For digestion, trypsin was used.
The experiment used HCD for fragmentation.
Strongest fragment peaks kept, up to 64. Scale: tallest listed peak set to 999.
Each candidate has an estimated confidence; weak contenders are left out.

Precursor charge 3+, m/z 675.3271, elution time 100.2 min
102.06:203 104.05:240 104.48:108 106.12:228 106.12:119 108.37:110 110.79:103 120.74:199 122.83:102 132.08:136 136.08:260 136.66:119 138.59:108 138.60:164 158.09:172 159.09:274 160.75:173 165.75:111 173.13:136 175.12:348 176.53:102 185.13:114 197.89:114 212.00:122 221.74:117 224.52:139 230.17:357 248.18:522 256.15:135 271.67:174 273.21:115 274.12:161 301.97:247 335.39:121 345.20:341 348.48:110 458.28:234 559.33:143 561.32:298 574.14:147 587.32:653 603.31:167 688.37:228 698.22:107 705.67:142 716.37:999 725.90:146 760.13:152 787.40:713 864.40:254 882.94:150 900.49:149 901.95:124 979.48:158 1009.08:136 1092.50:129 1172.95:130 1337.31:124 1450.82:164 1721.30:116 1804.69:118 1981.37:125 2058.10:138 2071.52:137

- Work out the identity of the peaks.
  102.06: E immonium
104.05: M immonium
158.09: y1-NH3
159.09: W immonium
175.12: y1
230.17: intact tag
345.20: b1
458.28: b2
559.33: a3
561.32: y4
587.32: b3
688.37: a4
716.37: b4
787.40: b5
864.40: y7
900.49: b6

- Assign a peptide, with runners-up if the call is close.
  [+229.1629]-DLEEALEMGMDWSLR (prob. 0.99)

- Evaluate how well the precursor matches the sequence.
  By calculation the m/z is 675.3271, which means an error of +0.1 ppm.

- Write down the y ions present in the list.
  y1, y4 and y7.

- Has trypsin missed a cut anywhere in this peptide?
  Zero.